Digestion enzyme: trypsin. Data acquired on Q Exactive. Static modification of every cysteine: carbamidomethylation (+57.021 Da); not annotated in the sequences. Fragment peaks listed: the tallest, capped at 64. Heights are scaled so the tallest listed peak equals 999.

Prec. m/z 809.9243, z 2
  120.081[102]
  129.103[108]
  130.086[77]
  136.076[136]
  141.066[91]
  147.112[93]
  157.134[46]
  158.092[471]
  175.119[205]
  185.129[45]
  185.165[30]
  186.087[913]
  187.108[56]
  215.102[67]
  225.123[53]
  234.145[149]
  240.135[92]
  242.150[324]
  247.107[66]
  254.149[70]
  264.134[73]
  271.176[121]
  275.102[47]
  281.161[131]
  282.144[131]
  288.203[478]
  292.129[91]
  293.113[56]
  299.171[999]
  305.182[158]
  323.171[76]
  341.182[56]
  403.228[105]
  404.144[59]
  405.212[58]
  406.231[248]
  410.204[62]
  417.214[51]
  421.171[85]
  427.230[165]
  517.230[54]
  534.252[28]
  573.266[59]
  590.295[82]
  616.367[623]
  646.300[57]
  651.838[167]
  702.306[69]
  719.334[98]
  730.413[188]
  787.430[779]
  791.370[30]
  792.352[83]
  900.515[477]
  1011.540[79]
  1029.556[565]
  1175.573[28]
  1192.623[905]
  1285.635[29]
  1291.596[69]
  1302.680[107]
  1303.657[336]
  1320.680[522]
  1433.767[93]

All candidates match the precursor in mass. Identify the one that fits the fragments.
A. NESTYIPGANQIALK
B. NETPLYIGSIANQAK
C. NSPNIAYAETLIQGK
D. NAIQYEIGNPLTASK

(D)
Ion types: b and y; matched: 1 for A, 1 for B, 1 for C and 17 for D.

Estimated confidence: 0.99
Matched peaks:
y1-18	129.10
y1-17	130.09
Y immonium	136.08
y1	147.11
int(AI-28)	157.13
a2	158.09
int(AI)	185.13
b2	186.09
y2	234.15
int(IQ)	242.15
int(QY-28)	264.13
a3	271.18
int(YE-18)	275.10
b3-18	281.16
b3-17	282.14
int(QY)	292.13
int(YE)	293.11
b3	299.17
y3	305.18
int(IQY)	405.21
y4	406.23
b4-17	410.20
int(QYE)	421.17
b4	427.23
int(IQYE)	534.25
b5-17	573.27
b5	590.30
y6	616.37
y12-18(2+)	651.84
b6-17	702.31
b6	719.33
y7	730.41
y8	787.43
y9	900.52
y10-18	1011.54
y10	1029.56
y11	1192.62
y12-18	1302.68
y12-17	1303.66
y12	1320.68
y13	1433.77